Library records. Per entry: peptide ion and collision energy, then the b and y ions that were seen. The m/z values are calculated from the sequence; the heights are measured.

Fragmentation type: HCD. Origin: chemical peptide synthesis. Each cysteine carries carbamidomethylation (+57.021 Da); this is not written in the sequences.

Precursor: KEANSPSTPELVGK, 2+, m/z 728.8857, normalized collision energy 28
147.113(170) (y1);
204.134(1000) (y2);
258.145(80) (b2);
303.203(430) (y3);
329.182(140) (b3);
408.198(20) (b8^2+);
416.287(180) (y4);
443.225(70) (b4);
456.725(20) (b9^2+);
464.261(20) (y9^2+);
507.777(10) (y10^2+);
521.246(110) (b10^2+);
530.257(220) (b5);
545.329(20) (y5);
577.788(100) (b11^2+);
627.310(50) (b6);
642.382(370) (y6);
655.833(20) (b13^2+);
664.838(20) (y13^2+);
714.342(40) (b7);
743.430(60) (y7);
815.389(190) (b8);
830.462(40) (y8);
927.515(480) (y9);
1014.547(150) (y10);
1041.485(190) (b10);
1128.589(90) (y11);
1154.569(190) (b11);
1199.627(190) (y12);
1253.637(210) (b12);
1310.659(60) (b13);
1328.669(130) (y13)

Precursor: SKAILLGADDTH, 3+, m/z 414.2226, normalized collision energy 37
129.066(70) (y2^2+);
156.077(1000) (y1);
216.134(130) (b2);
244.093(60) (y4^2+);
257.124(360) (y2);
287.171(110) (b3);
342.226(40) (b7^2+);
372.151(120) (y3);
400.255(380) (b4);
487.178(230) (y4);
513.340(220) (b5);
558.215(70) (y5);
615.237(270) (y6);
728.321(20) (y7)

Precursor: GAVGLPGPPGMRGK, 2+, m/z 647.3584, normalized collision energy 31
147.113(30) (y1);
228.134(60) (b3);
285.156(190) (b4);
371.705(110) (y7^2+);
398.240(100) (b5);
400.216(20) (y8^2+);
448.742(360) (y9^2+);
505.284(30) (y10^2+);
533.795(20) (y11^2+);
548.297(10) (y5);
583.329(20) (y12^2+);
645.350(40) (y6);
742.403(80) (y7);
799.424(80) (y8);
896.477(1000) (y9);
1066.583(60) (y11)

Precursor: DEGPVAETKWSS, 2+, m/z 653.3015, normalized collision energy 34
106.050(200) (y1);
193.082(490) (y2);
245.077(890) (b2);
302.098(360) (b3);
369.177(30) (y6^2+);
379.161(220) (y3);
399.151(280) (b4);
454.230(190) (y8^2+);
498.219(120) (b5);
502.756(400) (y9^2+);
507.256(450) (y4);
531.267(40) (y10^2+);
569.257(150) (b6);
600.780(20) (b11^2+);
608.304(520) (y5);
698.299(70) (b7);
737.346(440) (y6);
799.347(70) (b8);
808.384(1000) (y7);
907.452(280) (y8);
927.442(50) (b9);
1004.505(110) (y9);
1061.526(120) (y10);
1113.521(80) (b10);
1200.553(30) (b11)

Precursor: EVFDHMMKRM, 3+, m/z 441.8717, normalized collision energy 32
150.058(20) (y1);
229.118(30) (b2);
283.151(20) (y4^2+);
306.159(70) (y2);
348.671(30) (y5^2+);
417.201(1000) (y6^2+);
434.254(210) (y3);
474.714(650) (y7^2+);
509.728(20) (b8^2+);
548.248(840) (y8^2+);
565.295(550) (y4);
587.778(30) (b9^2+);
597.783(70) (y9^2+);
696.335(690) (y5);
833.394(110) (y6);
948.421(60) (y7)

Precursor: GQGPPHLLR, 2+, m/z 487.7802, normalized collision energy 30
175.119(190) (y1);
186.087(340) (b2);
243.109(170) (b3);
269.677(50) (y4^2+);
288.203(110) (y2);
318.203(120) (y5^2+);
340.162(20) (b4);
366.729(520) (y6^2+);
395.240(560) (y7^2+);
401.287(150) (y3);
538.346(150) (y4);
574.273(30) (b6);
635.399(740) (y5);
687.357(30) (b7);
732.452(360) (y6);
789.473(1000) (y7);
800.441(40) (b8)

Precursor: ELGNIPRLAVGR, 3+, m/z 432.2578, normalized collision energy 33
175.119(60) (y1);
232.140(20) (y2);
331.209(40) (y3);
336.219(30) (y6^2+);
384.746(690) (y7^2+);
402.246(40) (y4);
441.288(270) (y8^2+);
498.309(110) (y9^2+);
515.330(70) (y5);
526.820(1000) (y10^2+);
583.362(90) (y11^2+)

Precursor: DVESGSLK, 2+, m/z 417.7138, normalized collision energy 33
147.113(378) (y1);
215.103(243) (b2);
260.197(216) (y2);
347.229(81) (y3);
404.250(189) (y4);
491.282(459) (y5);
620.325(1000) (y6)

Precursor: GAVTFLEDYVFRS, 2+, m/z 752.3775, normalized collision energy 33
129.066(50) (b2);
228.134(300) (b3);
262.151(130) (y2);
329.182(290) (b4);
409.219(240) (y3);
476.250(90) (b5);
508.288(180) (y4);
589.334(40) (b6);
671.351(460) (y5);
786.378(470) (y6);
915.421(930) (y7);
1028.505(1000) (y8);
1175.573(640) (y9);
1276.621(510) (y10);
1375.689(20) (y11)

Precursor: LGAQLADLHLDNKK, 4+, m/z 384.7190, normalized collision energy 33
147.113(880) (y1);
171.113(940) (b2);
195.129(70) (y3^2+);
242.150(700) (b3);
275.208(240) (y2);
370.208(880) (b4);
377.714(1000) (y6^2+);
389.251(420) (y3);
434.256(460) (y7^2+);
483.293(180) (b5);
491.769(480) (y8^2+);
504.278(460) (y4);
527.288(460) (y9^2+);
583.830(60) (y10^2+);
617.362(810) (y5);
631.330(30) (b12^2+);
754.421(400) (y6);
867.505(70) (y7);
982.532(50) (y8);
1053.569(40) (y9)